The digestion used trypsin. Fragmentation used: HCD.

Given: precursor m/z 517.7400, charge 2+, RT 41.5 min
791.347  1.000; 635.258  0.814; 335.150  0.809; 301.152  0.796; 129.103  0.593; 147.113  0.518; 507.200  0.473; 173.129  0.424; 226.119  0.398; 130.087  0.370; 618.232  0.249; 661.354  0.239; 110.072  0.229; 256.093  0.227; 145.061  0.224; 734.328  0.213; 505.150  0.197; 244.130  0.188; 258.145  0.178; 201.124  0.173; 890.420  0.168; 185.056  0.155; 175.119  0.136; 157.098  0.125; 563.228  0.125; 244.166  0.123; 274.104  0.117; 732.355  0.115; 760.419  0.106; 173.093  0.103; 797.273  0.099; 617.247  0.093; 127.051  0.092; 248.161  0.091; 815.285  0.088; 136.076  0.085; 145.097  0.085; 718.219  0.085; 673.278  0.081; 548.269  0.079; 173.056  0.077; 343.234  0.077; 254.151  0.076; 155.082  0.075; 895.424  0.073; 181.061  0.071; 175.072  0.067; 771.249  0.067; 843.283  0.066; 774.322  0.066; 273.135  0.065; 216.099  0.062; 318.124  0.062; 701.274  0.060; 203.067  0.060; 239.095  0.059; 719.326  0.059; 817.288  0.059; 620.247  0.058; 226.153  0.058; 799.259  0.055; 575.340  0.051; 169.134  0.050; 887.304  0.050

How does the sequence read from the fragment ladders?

Precursor at m/z 517.7400 and 2+, hence neutral mass 1033.465 Da.

y series | from C-terminus | start H2O + H+ (19.018):
y1 175.119: +156.101 = R
y2 335.150: +160.031 = C(+57.02)
y4 507.200: +172.050 = a gap (could be D + G, in either order)
y5 635.258: +128.058 = Q
y6 734.328: +99.070 = V
y7 791.347: +57.019 = G
y8 890.420: +99.073 = V
Last y -> MH+ (whole peptide): 144.05 = a gap (could be G + S, in either order)

b ladder, starting at 1.007 for a proton, read from the N-terminus:
b ion 145.061: +144.054 = a gap (could be G + S, in either order)
b ion 244.130: +99.069 = V
b ion 301.152: +57.022 = G

These singly charged ions give only part of the sequence: (144.054 Da)VGVQ(172.050 Da)C[Carbamidomethyl]R.

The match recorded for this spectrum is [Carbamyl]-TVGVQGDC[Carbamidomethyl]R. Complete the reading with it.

[Carbamyl]-T accounts for the 144.054 gap (calc. 144.053).
GD accounts for the 172.050 gap (calc. 172.048).
Calculated mass 1033.461 Da; observed 1033.465 Da.

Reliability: confident, 99%
Matched peaks: 129.103 is internal VG-CO; 145.061 is b_1; 157.098 is internal VG; 173.056 is internal GD; 175.119 is y_1; 226.119 is b_2-H2O; 244.130 is b_2; 301.152 is b_3; 318.124 is y_2-NH3; 335.150 is y_2; 507.200 is y_4; 617.247 is y_5-H2O; 618.232 is y_5-NH3; 635.258 is y_5; 734.328 is y_6; 774.322 is y_7-NH3; 791.347 is y_7; 890.420 is y_8
Probable second peptide in the scan: DSAVLDQSAK, charge 2, m/z 517.26; its peaks: 147.113 is y_1; 203.067 is b_2; 274.104 is b_3; 548.269 is y_5; 661.354 is y_6; 760.419 is y_7